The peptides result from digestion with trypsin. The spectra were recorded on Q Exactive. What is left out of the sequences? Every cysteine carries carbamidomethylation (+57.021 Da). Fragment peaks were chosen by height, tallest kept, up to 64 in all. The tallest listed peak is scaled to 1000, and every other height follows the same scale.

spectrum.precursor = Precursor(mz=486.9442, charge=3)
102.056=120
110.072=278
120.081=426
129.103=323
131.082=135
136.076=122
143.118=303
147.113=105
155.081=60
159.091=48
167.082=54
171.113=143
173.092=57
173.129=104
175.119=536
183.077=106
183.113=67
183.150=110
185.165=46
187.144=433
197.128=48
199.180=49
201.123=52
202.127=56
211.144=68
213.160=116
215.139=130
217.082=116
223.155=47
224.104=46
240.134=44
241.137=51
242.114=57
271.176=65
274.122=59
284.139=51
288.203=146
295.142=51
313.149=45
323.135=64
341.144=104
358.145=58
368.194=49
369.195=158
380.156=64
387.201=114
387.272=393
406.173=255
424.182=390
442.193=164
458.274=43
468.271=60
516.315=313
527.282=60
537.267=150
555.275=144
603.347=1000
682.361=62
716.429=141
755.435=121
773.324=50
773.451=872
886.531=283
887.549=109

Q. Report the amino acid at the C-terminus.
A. Arginine, i.e. R.

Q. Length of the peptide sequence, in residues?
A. Peptide length = 14 residues.

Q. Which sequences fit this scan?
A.
1. EAGTTILGLSEVIR | confident

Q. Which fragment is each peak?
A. y1 175.12, y2 288.20, y3 387.27, y4 516.32, y5 603.35, y6 716.43, y7 773.45, y8 886.53, y2-NH3 271.18, y7-H2O 755.44, b2-H2O 183.08, b4-H2O 341.14, b5-H2O 442.19, b6-H2O 555.28, a1 102.06, a2 173.09, internal LG-CO 143.12, internal LG 171.11, internal LS-CO 173.13, internal LS-H2O 183.11, internal VI-CO 185.17, internal TI-CO 187.14, internal TI-H2O 197.13, internal LS 201.12, internal VI 213.16, internal TI 215.14, internal SE 217.08

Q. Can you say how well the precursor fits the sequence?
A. The computed m/z is 486.9436; the error is therefore +1.2 ppm.

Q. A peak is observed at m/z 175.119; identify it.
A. m/z 175.119 is identified as y1, representing the last residue (R), charge 1+.